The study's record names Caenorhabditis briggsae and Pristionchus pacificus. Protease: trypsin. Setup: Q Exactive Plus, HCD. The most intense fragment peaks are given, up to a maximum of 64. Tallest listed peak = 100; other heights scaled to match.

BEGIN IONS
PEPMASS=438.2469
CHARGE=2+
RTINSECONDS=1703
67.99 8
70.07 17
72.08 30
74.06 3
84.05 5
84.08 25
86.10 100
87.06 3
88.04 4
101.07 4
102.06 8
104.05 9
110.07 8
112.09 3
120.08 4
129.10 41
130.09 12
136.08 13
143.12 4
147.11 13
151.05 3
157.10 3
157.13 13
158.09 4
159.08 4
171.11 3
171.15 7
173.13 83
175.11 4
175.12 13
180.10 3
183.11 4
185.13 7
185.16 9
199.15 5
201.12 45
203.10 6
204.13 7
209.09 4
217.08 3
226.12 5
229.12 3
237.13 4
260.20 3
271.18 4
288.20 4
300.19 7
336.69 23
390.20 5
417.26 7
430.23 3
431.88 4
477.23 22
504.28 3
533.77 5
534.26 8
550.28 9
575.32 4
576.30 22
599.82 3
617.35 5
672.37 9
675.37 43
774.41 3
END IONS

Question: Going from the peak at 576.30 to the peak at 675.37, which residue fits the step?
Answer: Here the gap is 99.07, a match for valine (V) with its residue mass of 99.07.

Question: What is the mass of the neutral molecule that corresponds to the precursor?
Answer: By the relation M = (m/z − 1.00728) × 2, M is 874.479 Da.

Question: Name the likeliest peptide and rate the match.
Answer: SIVVSGEGK (almost certain)

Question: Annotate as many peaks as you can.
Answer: immonium L/I = 86.10 | a2 = 173.13 | b2 = 201.12 | y7 = 675.37 | y1-H2O = 129.10 | immonium V = 72.08 | immonium K-NH3 = 84.08 | y5 = 477.23 | y6 = 576.30 | y1 = 147.11 | y1-NH3 = 130.09 | immonium E = 102.06 | b3 = 300.19 | y2 = 204.13 | int. VV-CO = 171.15 | int. VV = 199.15 | y4 = 390.20 | immonium E-H2O = 84.05 | b2-H2O = 183.11

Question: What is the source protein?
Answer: Delta(3,5)-Delta(2,4)-dienoyl-CoA isomerase, mitochondrial (CBG19637, A8XW28, Caenorhabditis briggsae), residues 74 to 82 (shared; other genes: 1).

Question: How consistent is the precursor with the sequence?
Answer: The expected m/z is 438.2453, making the error +3.7 ppm.